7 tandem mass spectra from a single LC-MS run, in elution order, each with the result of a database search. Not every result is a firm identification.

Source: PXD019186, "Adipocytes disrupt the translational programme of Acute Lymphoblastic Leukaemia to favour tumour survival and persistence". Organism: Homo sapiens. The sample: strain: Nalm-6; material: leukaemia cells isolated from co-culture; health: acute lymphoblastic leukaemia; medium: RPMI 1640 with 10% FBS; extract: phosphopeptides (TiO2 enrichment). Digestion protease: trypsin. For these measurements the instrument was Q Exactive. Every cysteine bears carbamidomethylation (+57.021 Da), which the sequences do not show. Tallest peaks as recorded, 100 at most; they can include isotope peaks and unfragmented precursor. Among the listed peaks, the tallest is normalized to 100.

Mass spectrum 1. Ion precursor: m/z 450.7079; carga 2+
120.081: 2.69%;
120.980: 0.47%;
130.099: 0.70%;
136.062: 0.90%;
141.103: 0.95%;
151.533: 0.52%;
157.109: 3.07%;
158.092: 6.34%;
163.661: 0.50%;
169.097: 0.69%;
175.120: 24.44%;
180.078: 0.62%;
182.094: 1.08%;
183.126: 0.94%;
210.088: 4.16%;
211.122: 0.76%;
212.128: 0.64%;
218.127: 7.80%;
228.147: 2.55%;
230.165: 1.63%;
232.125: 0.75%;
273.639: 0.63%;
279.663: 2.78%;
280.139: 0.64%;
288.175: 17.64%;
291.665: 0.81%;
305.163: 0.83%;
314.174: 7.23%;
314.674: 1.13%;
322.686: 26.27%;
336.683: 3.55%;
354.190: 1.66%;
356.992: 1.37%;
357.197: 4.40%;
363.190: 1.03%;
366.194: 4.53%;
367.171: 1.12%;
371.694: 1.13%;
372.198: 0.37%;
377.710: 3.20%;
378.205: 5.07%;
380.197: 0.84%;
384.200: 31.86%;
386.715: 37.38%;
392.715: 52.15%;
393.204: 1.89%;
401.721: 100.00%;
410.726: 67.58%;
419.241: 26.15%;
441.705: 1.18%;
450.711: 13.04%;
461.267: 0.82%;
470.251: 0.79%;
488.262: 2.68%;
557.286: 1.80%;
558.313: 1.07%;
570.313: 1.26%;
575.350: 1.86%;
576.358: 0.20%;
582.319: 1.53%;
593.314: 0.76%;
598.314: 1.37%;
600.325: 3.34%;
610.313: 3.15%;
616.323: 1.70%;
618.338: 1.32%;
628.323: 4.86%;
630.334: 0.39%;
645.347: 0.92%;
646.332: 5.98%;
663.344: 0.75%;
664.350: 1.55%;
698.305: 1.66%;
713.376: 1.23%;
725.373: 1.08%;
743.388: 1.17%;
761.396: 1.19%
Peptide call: RAS[Phospho]SPFR, 0.45; or RASS[Phospho]PFR, 0.45
Species: Homo sapiens
Ions assigned for the leading candidate:
175.120,y1
419.241,y3
228.147,b2
157.109,y1-H2O
158.092,y1-NH3
305.163,y2-NH3
488.262,y4-H2O
646.332,y6-H3PO4
211.122,b2-NH3
384.200,b4-H3PO4
628.323,b6-H3PO4
401.721,prec-H3PO4 2+
441.705,prec-H2O 2+
450.711,prec 2+
120.081,imm F

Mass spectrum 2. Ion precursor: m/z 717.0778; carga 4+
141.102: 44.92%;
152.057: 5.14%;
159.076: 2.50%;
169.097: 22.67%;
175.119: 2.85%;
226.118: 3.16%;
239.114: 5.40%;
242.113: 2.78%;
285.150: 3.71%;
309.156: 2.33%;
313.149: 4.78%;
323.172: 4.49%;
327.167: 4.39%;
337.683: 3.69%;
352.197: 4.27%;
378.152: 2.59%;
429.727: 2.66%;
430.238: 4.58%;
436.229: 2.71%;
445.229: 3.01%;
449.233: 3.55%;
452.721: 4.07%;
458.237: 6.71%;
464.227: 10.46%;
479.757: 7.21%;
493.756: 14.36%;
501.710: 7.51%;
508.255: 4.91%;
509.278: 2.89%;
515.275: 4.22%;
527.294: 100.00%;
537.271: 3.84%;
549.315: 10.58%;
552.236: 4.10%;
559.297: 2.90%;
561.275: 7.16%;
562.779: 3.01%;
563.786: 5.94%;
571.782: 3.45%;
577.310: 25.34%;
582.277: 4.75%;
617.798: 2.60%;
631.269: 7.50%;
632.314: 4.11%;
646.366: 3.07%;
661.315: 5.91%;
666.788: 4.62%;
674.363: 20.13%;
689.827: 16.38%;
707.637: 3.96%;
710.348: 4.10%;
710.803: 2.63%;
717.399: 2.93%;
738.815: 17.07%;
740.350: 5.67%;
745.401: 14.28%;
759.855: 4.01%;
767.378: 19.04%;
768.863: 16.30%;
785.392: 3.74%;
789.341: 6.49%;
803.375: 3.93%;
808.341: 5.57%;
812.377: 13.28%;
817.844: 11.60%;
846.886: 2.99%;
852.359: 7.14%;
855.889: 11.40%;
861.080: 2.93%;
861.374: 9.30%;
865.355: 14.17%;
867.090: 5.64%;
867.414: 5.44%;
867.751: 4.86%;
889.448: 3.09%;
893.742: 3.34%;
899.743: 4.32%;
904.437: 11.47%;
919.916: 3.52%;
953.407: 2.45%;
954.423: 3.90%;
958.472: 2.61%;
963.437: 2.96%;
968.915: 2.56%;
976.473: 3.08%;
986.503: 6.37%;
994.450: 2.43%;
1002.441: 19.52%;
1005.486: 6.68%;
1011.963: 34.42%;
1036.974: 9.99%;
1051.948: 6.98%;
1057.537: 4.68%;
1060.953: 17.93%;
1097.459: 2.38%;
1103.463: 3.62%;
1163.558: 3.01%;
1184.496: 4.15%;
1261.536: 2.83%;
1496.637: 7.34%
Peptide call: APPQTHLPSGASSGTGSASATHGGGS[Phospho]PPGTR, 0.99
Modifications: phosphorylation on S26; Species: Homo sapiens
Ions assigned:
175.119,y1
430.238,y4
527.294,y5
808.341,y8
865.355,y9
501.710,y10 2+
1103.463,y11
552.236,y11 2+
1261.536,y13
631.269,y13 2+
666.788,y14 2+
738.815,y16 2+
789.341,y17 2+
817.844,y18 2+
861.374,y19 2+
968.915,y22 2+
1060.953,y24 2+
707.637,y24 3+
899.743,y29 3+
169.097,b2
632.314,b6
745.401,b7
986.503,b10
493.756,b10 2+
1057.537,b11
767.378,b17 2+
509.278,y5-H2O
327.167,y7-H3PO4 2+
710.348,y8-H3PO4
904.437,y10-H3PO4
452.721,y10-H3PO4 2+
1005.486,y11-H3PO4
1163.558,y13-H3PO4
582.277,y13-H3PO4 2+
617.798,y14-H3PO4 2+
661.315,y15-H3PO4 2+
689.827,y16-H3PO4 2+
740.350,y17-H3PO4 2+
768.863,y18-H3PO4 2+
812.377,y19-H3PO4 2+
852.359,y19-H2O 2+
855.889,y20-H3PO4 2+
919.916,y22-H3PO4 2+
963.437,y23-H3PO4 2+
1011.963,y24-H3PO4 2+
1051.948,y24-H2O 2+
563.786,b12-H2O 2+
141.102,a2
717.399,a7
159.076,int. AS
226.118,int. PQ
239.114,int. TH
242.113,int. PSG
313.149,int. PSGA
323.172,int. PPQ
352.197,int. THL
464.227,int. PQTH
561.275,int. PPQTH
577.310,int. PQTHL
674.363,int. PPQTHL

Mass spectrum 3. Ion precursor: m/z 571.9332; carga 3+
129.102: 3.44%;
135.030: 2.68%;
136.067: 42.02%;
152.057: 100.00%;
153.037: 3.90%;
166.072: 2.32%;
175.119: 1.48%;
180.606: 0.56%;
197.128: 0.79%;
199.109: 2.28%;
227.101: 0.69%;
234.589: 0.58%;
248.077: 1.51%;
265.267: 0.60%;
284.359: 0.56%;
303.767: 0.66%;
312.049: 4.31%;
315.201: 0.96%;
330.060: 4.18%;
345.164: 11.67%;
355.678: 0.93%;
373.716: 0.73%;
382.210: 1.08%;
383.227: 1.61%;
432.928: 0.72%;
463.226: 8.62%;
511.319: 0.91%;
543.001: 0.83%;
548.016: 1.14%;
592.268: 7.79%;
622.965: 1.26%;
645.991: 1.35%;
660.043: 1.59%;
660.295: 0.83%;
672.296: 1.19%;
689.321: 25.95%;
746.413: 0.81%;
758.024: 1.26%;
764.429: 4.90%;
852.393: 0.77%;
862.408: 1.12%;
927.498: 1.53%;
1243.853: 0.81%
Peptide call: S[Phospho]PSKPTLAYPESNSR, 0.60; or SPS[Phospho]KPTLAYPESNSR, 0.20; or SPSKPT[Phospho]LAYPESNSR, 0.10
Species: Homo sapiens
Ions assigned for the leading candidate:
175.119,y1
463.226,y4
592.268,y5
689.321,y6
345.164,y6 2+
862.408,b8
672.296,y6-NH3
382.210,b4-H3PO4
764.429,b8-H3PO4
927.498,b9-H3PO4
383.227,int. PTLA

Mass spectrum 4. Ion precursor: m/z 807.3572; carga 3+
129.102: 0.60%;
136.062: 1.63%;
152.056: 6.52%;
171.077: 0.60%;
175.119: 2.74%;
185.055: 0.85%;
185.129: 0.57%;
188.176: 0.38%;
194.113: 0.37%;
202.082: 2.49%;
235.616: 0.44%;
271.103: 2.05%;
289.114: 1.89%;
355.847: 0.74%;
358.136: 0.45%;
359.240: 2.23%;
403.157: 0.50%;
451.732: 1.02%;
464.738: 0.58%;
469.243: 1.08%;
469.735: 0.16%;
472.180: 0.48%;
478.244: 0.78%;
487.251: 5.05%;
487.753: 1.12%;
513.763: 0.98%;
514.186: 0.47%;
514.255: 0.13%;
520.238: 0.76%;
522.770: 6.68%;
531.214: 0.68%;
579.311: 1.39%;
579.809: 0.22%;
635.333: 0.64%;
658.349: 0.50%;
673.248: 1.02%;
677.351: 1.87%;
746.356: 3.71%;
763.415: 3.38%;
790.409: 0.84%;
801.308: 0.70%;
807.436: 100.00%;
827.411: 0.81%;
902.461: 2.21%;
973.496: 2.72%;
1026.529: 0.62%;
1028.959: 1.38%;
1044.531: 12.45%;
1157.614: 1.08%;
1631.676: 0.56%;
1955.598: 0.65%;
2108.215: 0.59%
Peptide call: KSVSTSSPAGAAIASTSGASNNSSS[Phospho]N, 0.75; or KSVSTSSPAGAAIASTSGASNNSS[Phospho]SN, 0.10
Ions assigned for the leading candidate:
677.351,b7
902.461,b10
451.732,b10 2+
973.496,b11
487.251,b11 2+
1044.531,b12
522.770,b12 2+
1157.614,b13
579.311,b13 2+
658.349,b15 2+
202.082,y2-H3PO4
289.114,y3-H3PO4
478.244,b11-H2O 2+
1026.529,b12-H2O
513.763,b12-H2O 2+
514.255,b12-NH3 2+
185.129,int. AI
403.157,int. SNNS
487.753,b11 2+ iso1
579.809,b13 2+ iso1

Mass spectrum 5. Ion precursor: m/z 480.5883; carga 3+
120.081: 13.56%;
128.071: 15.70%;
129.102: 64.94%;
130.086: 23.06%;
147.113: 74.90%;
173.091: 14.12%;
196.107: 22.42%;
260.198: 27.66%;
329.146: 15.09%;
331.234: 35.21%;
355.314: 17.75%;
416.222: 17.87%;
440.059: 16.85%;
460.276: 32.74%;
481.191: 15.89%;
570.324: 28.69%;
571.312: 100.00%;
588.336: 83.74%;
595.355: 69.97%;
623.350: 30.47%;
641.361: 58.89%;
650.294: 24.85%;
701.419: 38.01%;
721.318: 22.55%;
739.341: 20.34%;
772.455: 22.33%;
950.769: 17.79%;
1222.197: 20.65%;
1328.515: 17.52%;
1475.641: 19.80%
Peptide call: KIS[Phospho]GTTALQEALK, 0.80; or KISGT[Phospho]TALQEALK, 0.15
Ions assigned for the leading candidate:
147.113,y1
260.198,y2
331.234,y3
460.276,y4
588.336,y5
701.419,y6
772.455,y7
739.341,b7
129.102,y1-H2O
130.086,y1-NH3
571.312,y5-NH3
570.324,b6-H3PO4
650.294,b6-H2O
641.361,b7-H3PO4
173.091,int. TA
329.146,int. QEA

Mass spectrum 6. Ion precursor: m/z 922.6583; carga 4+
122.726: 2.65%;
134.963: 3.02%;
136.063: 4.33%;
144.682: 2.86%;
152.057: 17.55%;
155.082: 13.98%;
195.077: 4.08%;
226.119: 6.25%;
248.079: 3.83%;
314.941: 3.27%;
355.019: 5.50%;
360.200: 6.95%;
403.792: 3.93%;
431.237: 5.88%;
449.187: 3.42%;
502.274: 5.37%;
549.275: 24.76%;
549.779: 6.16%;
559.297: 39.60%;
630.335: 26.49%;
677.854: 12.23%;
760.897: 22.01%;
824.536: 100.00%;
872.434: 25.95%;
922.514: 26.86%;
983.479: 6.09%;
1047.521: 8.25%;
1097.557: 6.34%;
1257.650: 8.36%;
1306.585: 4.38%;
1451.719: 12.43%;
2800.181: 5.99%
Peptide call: ES[Phospho]PRPLQLPGAEGPAIS[Phospho]DGEEGGGEPGAGGGAAGAAGAGR, 0.60
Ions assigned:
360.200,y4
431.237,y5
502.274,y6
559.297,y7
630.335,y8
872.434,y12
1097.557,y15
549.275,y15 2+
983.479,b8-H2O
1257.650,b12-H3PO4
155.082,int. PG
226.119,int. PGA
549.779,y15 2+ iso1

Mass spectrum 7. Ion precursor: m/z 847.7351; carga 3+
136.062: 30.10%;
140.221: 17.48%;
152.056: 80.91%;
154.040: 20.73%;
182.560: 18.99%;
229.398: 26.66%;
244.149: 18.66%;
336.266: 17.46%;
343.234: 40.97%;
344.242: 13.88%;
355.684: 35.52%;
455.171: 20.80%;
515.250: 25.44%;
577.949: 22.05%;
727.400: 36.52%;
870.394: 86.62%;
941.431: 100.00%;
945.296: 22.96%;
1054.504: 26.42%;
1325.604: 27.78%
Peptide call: TDQGILVTNQDACALASSVSS[Phospho]PVK, 0.60; or TDQGILVTNQDACALASSVS[Phospho]SPVK, 0.15; or TDQGILVTNQDACALASS[Phospho]VSSPVK, 0.05
Species: Homo sapiens
Ions assigned for the leading candidate:
343.234,y3
870.394,y8
941.431,y9
1054.504,y10
515.250,b5
727.400,b7